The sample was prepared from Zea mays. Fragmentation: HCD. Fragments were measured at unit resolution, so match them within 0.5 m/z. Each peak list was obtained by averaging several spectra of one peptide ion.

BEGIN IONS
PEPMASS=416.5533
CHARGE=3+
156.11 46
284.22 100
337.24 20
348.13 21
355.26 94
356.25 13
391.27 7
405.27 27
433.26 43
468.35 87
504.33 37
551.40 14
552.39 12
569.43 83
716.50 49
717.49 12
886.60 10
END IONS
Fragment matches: 284.22 y2 | 355.26 y3 | 468.35 y4 | 569.43 y5 | 716.50 y6 | 886.60 y8 | 337.24 y3-H2O | 551.40 b10²⁺ or y5-H2O | 356.25 y3 iso1 | 717.49 y6 iso1
Best hit: VM[+15.9949]DGLFTLAHK
Certainty: near certain
Modified residues: oxidation on M2; Calculated monoisotopic mass: 1246.6380 Da; Share of listed intensity explained: 71%